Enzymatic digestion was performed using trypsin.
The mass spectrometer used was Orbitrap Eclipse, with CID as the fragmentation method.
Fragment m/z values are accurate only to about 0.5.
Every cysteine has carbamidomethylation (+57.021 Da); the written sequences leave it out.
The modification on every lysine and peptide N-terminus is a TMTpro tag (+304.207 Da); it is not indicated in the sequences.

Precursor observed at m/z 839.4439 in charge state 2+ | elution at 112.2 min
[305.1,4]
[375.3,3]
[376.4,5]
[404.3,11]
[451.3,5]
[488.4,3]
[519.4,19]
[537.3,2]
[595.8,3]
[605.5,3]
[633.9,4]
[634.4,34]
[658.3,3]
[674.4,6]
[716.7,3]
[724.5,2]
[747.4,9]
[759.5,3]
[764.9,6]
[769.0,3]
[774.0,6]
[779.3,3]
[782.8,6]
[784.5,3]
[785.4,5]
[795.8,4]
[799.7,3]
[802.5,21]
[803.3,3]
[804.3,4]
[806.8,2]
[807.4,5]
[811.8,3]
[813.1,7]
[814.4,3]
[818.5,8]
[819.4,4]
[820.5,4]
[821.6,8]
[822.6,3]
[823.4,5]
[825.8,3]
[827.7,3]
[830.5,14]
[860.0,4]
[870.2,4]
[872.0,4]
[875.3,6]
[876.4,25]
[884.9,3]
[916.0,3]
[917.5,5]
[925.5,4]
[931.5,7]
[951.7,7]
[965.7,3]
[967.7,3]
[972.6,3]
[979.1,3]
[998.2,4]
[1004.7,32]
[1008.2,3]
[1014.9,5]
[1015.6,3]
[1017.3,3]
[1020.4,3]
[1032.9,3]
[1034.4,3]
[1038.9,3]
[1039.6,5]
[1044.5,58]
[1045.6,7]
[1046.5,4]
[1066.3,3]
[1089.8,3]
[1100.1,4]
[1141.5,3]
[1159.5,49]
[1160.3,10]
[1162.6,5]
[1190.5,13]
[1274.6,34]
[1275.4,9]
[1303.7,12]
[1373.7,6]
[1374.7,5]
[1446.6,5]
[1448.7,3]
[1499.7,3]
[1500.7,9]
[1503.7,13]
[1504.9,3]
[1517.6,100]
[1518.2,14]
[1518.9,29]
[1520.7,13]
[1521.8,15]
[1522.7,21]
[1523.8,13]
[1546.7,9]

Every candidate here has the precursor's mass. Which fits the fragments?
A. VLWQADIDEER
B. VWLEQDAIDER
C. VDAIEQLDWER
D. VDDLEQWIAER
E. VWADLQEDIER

The answer is D, VDDLEQWIAER. For the b and y ions, the match counts are 6 for A, 5 for B, 8 for C, 18 for D and 6 for E.

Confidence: 0.99
Peaks accounted for:
  375.3 y3
  376.4 a1
  404.3 b1
  488.4 y4
  519.4 b2
  634.4 b3
  674.4 y5
  747.4 b4
  784.5 y6-H2O
  785.4 y6-NH3
  802.5 y6
  830.5 precursor-H2O 2+
  876.4 b5
  931.5 y7
  1004.7 b6
  1044.5 y8
  1045.6 y8 isotope
  1141.5 y9-H2O
  1159.5 y9
  1160.3 y9 isotope
  1190.5 b7
  1274.6 y10
  1275.4 y10 isotope
  1303.7 b8
  1503.7 b10
  1504.9 b10 isotope